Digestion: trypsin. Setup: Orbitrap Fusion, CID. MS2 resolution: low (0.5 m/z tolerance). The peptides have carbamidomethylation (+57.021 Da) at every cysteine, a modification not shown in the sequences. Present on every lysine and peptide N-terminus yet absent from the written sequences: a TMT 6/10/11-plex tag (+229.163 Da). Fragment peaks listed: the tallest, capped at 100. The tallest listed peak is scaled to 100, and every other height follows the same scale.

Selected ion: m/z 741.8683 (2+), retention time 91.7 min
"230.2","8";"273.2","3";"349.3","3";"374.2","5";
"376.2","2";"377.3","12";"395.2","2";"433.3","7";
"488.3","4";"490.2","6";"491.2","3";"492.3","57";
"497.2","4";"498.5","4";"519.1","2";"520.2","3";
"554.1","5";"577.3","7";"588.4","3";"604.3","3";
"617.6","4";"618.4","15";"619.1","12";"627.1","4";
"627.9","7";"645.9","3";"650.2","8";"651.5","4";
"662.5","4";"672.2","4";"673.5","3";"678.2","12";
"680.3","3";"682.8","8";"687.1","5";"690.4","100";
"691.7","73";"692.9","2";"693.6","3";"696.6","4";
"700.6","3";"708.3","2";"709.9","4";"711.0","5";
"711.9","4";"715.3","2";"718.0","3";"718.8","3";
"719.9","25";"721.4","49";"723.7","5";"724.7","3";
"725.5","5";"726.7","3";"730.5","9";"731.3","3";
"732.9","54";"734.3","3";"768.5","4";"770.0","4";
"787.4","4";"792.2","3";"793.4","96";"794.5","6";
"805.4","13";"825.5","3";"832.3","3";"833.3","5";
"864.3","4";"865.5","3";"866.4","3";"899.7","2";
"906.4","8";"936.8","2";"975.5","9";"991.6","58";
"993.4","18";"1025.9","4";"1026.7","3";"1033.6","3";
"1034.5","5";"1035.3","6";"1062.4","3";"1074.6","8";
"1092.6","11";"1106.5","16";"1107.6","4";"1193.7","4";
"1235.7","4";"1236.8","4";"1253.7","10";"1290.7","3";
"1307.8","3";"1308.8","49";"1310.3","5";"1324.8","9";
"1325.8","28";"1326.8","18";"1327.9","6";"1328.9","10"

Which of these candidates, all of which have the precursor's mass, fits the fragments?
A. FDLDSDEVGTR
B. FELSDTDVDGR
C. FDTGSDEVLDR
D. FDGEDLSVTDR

Final answer: D, FDGEDLSVTDR.

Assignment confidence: confident
Labelled peaks:
273.2  y2-NH3
349.3  a1
374.2  y3-NH3
377.3  b1
490.2  y4
491.2  y4 iso1
492.3  b2
577.3  y5
678.2  b4
690.4  y6
732.9  parent-H2O²⁺
787.4  y7-H2O
793.4  b5
794.5  b5 iso1
805.4  y7
906.4  b6
975.5  b7-H2O
991.6  y9
993.4  b7
1074.6  b8-H2O
1092.6  b8
1106.5  y10
1107.6  y10 iso1
1193.7  b9
1290.7  b10-H2O
1308.8  b10